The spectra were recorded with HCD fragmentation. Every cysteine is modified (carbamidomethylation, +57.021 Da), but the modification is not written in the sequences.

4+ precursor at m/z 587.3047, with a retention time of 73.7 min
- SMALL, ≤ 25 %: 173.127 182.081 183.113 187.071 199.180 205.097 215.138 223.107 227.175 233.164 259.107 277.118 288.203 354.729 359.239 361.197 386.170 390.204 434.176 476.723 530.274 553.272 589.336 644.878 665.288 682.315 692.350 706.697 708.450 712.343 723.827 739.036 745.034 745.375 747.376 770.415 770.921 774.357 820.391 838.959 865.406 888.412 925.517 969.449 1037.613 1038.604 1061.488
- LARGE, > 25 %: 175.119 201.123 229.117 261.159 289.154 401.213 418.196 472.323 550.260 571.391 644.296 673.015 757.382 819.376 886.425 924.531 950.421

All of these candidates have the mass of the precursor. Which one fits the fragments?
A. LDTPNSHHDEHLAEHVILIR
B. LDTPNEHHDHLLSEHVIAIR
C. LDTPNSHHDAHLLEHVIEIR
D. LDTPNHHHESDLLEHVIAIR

Candidate B, LDTPNEHHDHLLSEHVIAIR.

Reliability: secure
Labelled peaks: y4 at 472.32 | y17^3+ at 673.02 | a2 at 201.12 | b2 at 229.12 | y5 at 571.39 | y1 at 175.12 | y8 at 924.53 | y3 at 359.24 | y6 at 708.45 | y18^4+ at 530.27 | y6^2+ at 354.73 | y19^3+ M+1 at 745.38 | y18^3+ at 706.70 | y9 at 1037.61 | y13^2+ M+1 at 770.92 | y13^2+ at 770.42 | y19^3+ at 745.03 | b15^2+ at 888.41 | y2 at 288.20 | y14^2+ at 838.96